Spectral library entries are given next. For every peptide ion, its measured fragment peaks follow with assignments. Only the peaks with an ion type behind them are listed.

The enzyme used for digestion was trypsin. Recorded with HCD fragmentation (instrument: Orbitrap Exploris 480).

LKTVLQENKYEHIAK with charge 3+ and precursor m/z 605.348
110.072 3 H immonium
129.103 100 y1-H2O
130.088 3 y1-NH3
147.114 7 y1
200.140 2 y2-H2O
201.125 8 y2-NH3
218.151 14 y2
225.161 3 b2-NH3
242.152 2 internal-LQ
242.187 14 b2
314.210 2 y3-NH3
331.235 5 y3
343.236 3 b3
468.294 5 y4
501.775 3 y8²⁺
566.300 2 y9²⁺
567.653 11 y14³⁺
597.339 4 y5
599.344 7 precursor-H2O³⁺
621.320 2 y10-H2O²⁺
621.813 12 y10-NH3²⁺
630.329 5 y10²⁺
677.860 2 y11-H2O²⁺
678.360 6 y11-NH3²⁺
686.868 20 y11²⁺
736.402 12 y12²⁺
742.400 6 b12²⁺
760.406 10 y6
777.919 10 y13-H2O²⁺
786.927 60 y13²⁺
841.967 2 y14-H2O²⁺
842.471 3 y14-NH3²⁺
850.977 10 y14²⁺
888.505 3 y7
1002.549 5 y8
1114.561 2 y9-NH3
1131.590 8 y9
1242.623 5 y10-NH3
1259.642 4 y10
1355.720 3 y11-NH3
1372.749 3 y11
Match confidence: 0.99

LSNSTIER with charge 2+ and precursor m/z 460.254
129.114 5 R immonium
158.092 10 y1-NH3
173.130 20 a2
175.120 100 y1
201.124 21 b2
344.181 4 internal-TIE
417.243 11 y3
431.213 5 internal-STIE
518.292 20 y4
605.327 27 y5
702.346 8 y6-NH3
719.371 59 y6
806.405 74 y7
Match confidence: 0.90

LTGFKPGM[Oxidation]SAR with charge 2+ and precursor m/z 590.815
120.081 9 F immonium
175.120 9 y1
187.145 11 a2
197.129 2 b2-H2O
215.140 14 b2
254.151 16 b3-H2O
272.162 7 b3
276.171 9 internal-FK
306.146 6 internal-TGF
333.192 6 y3
349.705 4 y7-CH4SO²⁺
381.703 10 y7²⁺
391.237 22 a4
419.232 7 b4
434.242 3 internal-TGFK
451.750 9 y9-CH4SO²⁺
455.236 3 y8²⁺
473.247 2 y5-CH4SO
483.747 19 y9²⁺
502.272 13 y10-CH4SO²⁺
534.271 30 y10²⁺
537.247 4 y5
547.327 4 b5
558.815 73 precursor-CH4SO²⁺
570.302 72 y6-CH4SO
581.806 10 precursor-H2O²⁺
616.295 3 y6-H2O
617.277 2 y6-NH3
634.301 100 y6
644.378 2 b6
698.399 11 y7-CH4SO
762.398 20 y7
845.470 3 y8-CH4SO
902.486 17 y9-CH4SO
909.468 3 y8
966.485 17 y9
1003.542 2 y10-CH4SO
1006.512 2 b10
1067.549 2 y10
Match confidence: 0.99

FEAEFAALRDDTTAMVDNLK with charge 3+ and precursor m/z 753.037
102.056 15 E immonium
104.053 12 M immonium
120.081 100 F immonium
129.103 22 y1-H2O
147.115 12 y1
173.094 7 internal-TA
201.089 10 internal-EA
249.125 71 a2
260.200 7 y2
277.119 60 b2
348.158 31 b3
374.242 9 y3
472.244 5 y4-NH3
489.269 14 y4
689.841 8 y12²⁺
719.381 7 y6
781.902 9 y14²⁺
790.417 7 y7
817.416 22 y15²⁺
817.921 31 y15²⁺+i
890.962 31 y16²⁺
891.454 47 y8
955.474 32 y17²⁺
990.993 86 y18²⁺
1046.510 12 y19-H2O²⁺
1055.518 15 y19²⁺
Match confidence: 0.99